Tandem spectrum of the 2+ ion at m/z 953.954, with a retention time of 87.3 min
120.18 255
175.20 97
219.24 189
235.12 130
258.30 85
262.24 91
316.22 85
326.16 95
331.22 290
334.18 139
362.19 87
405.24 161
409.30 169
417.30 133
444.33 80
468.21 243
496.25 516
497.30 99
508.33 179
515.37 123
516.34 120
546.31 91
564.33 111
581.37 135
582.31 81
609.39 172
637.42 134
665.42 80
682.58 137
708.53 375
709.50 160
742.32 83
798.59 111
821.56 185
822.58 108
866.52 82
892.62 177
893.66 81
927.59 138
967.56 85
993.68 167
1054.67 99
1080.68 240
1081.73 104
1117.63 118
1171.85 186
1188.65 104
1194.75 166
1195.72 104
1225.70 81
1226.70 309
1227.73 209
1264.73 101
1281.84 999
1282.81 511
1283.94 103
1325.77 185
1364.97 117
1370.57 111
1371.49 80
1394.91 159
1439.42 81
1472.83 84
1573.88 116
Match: M(ox)SVTFVGN(deam)STAIQEMFK
Match probability: 95%
Could also be: none
Modified residues: oxidation on M1 and deamidation on N8; Chemical formula: C83H131N19O28S2; Theoretical neutral mass: 1905.8852 Da; Bonds covered: 9 of 16; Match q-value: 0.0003; From protein: Tubulin beta chain (P10878); Taxon: Toxoplasma gondii; Residues the ladder does not order: M1-S2, G7-N8, A11-I12, Q13-K17
Fragment annotation: 682.58 = y5, 866.52 = y7, 967.56 = y8, 1054.67 = y9, 1226.70 = y11, 1325.77 = y12, 1472.83 = y13, 1573.88 = y14, 235.12 = b2, 334.18 = b3, 1225.70 = b12, 665.42 = y5-NH3, 316.22 = b3-H2O, 417.30 = b4-H2O, 564.33 = b5-H2O, 1227.73 = y11 isotope

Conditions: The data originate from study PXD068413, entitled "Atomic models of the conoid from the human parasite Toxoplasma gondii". The biological material was derived from Toxoplasma gondii. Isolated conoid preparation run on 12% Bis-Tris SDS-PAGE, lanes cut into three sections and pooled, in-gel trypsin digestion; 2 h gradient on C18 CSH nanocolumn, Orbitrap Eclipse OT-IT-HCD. Digest: trypsin. Spectra from Orbitrap Eclipse. Fragments were measured at unit resolution, so match them within 0.5 m/z.